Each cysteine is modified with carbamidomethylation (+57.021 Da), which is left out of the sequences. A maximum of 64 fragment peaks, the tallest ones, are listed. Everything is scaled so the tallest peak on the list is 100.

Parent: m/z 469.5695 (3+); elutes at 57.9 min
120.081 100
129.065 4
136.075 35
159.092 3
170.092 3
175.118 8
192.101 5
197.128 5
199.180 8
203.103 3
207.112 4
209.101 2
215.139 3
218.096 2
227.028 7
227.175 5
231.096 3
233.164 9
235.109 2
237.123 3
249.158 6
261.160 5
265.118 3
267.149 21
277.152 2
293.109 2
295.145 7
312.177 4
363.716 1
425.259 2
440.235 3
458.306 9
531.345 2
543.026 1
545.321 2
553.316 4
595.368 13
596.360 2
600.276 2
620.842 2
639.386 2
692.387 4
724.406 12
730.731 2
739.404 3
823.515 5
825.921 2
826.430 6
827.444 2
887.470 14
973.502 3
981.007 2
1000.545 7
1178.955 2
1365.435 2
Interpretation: AGASFFSWIQHR
Posterior probability: 0.99
Mods: none
Calculated monoisotopic mass: 1405.6891 Da
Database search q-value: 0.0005
Source protein: Melanoma-associated antigen D4 (MAGED4, Q96JG8)
Measured neutral mass: 1405.687 Da
Matched peaks:
120.081 → imm(F)
175.118 → y(1)+
826.430 → y(6)+
129.065 → b(2)+
312.177 → y(2)+
553.316 → y(4)+
739.404 → y(5)+
159.092 → imm(W)
440.235 → y(3)+
973.502 → y(7)+
Likely co-fragmented peptide: FFILYEHGLLR (3+), giving b(2)+ 295.145, y(4)+ 458.306, y(5)+ 595.368, y(6)+ 724.406, y(7)+ 887.470

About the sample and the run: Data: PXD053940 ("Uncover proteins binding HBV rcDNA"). Species: Homo sapiens. Biotinylated HBV rcDNA on streptavidin magnetic beads incubated 5 min with HepG2-NTCP-K7 extract; washed, proteins eluted in 8 M urea, digested; LC-MS/MS on Orbitrap Exploris 480. Sample conditions: strain: HepG2-NTCP-K7; material: cell extract; time: 5 min; extract: streptavidin bead pull-down, urea elution. The protein sample was treated with trypsin for digestion. Instrument: Orbitrap Exploris 480 (fragmentation by HCD).